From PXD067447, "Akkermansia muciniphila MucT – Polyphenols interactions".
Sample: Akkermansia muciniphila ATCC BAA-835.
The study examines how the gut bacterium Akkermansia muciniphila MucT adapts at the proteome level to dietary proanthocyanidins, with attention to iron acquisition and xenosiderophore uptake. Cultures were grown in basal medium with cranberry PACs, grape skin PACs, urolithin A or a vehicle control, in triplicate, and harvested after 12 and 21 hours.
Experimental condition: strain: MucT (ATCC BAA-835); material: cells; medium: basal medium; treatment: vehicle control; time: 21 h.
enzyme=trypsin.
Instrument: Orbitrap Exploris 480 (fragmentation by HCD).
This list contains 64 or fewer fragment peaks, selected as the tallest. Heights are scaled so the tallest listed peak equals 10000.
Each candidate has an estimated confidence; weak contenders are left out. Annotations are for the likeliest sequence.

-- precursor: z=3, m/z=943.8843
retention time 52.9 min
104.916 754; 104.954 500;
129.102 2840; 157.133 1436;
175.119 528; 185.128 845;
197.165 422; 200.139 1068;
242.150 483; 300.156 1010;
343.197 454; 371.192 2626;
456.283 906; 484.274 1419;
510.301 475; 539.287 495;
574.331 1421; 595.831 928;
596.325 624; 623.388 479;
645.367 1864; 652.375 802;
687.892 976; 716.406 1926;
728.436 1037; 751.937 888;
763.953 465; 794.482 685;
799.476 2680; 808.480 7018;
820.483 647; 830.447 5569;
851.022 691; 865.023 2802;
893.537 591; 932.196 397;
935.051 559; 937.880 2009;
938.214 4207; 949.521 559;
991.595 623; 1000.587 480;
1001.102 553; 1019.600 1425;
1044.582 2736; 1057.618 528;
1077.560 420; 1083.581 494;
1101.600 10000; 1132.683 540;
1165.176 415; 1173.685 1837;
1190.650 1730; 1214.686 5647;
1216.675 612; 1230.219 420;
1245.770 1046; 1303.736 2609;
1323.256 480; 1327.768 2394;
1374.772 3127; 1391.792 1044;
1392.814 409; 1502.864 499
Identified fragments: 1101.600 is y(12); 808.480 is b(15)^2; 1214.686 is y(13); 830.447 is y(9); 938.214 is p-NH3^3; 1374.772 is b(13); 865.023 is b(16)^2; 1044.582 is y(11); 799.476 is b(15)-H2O^2; 371.192 is b(4); 1303.736 is b(12); 1327.768 is y(14); 937.880 is p-H2O^3; 716.406 is y(8); 645.367 is y(7); 1173.685 is y(23)^2; 1190.650 is b(11); 157.133 is a(2); 574.331 is y(6); 484.274 is b(5); 200.139 is int(AK); 728.436 is y(15)^2; 300.156 is int(IGE); 687.892 is b(13)^2; 595.831 is b(11)^2; 456.283 is a(5); 751.937 is b(14)^2; 185.128 is b(2); 652.375 is b(12)^2; 991.595 is b(19)-H2O^2; 893.537 is b(17)^2; 935.051 is b(18)-H2O^2; 175.119 is y(1); 1057.618 is b(20)^2; 1502.864 is b(14); 539.287 is b(10)^2; 1083.581 is y(12)-H2O; 242.150 is b(3); 1323.256 is y(26)^2; 763.953 is y(16)^2; 343.197 is a(4); 1077.560 is b(10); 1230.219 is y(24)^2; 1165.176 is y(23)-NH3^2
Top hit: AIGELPPRDQLLAKLLGTINAAGSALAR (prob. 99%)
Modified residues: none; Monoisotopic mass: 2828.6236 Da; Intensity explained: 84%; Protein match: Large ribosomal subunit protein uL10 (rplJ, B2UQY4); Order taken from the database: A1-I2, P6-Q10, T18-I19, G23-A27